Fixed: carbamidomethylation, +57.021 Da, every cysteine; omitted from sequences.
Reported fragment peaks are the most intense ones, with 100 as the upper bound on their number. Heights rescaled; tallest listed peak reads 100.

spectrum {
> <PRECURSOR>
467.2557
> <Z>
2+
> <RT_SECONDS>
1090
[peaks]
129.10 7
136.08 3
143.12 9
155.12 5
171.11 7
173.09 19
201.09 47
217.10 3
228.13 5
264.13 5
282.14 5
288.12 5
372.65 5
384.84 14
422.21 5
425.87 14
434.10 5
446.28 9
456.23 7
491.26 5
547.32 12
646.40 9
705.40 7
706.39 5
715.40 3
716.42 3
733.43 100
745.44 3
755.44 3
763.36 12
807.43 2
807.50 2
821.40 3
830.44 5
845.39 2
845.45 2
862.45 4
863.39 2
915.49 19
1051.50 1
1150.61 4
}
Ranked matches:
1) AESVTWLK [very high, 99%]
Mods: none
Formula: C43H68N10O13
Calculated mass: 932.4967 Da
Error: +0.1 ppm
Cleavages seen: 5 of 7
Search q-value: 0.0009
Neutral mass: 932.497 Da
Order not shown by the fragments: W6-K8
Labelled peaks: y3+ (446.28), y4+ (547.32), y5+ (646.40), y6+ (733.43), y7+ (862.45), b2+ (201.09), b3+ (288.12), y1-H2O+ (129.10), y6-H2O+ (715.40), y7-NH3+ (845.45), a2+ (173.09)

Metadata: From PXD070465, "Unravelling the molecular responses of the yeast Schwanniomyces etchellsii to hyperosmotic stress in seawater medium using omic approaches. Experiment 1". Sample details: organism: Schwanniomyces etchellsii; strain: CECT 11406; material: yeast cells. The peptides result from digestion with trypsin. Which instrument? TripleTOF 6600+.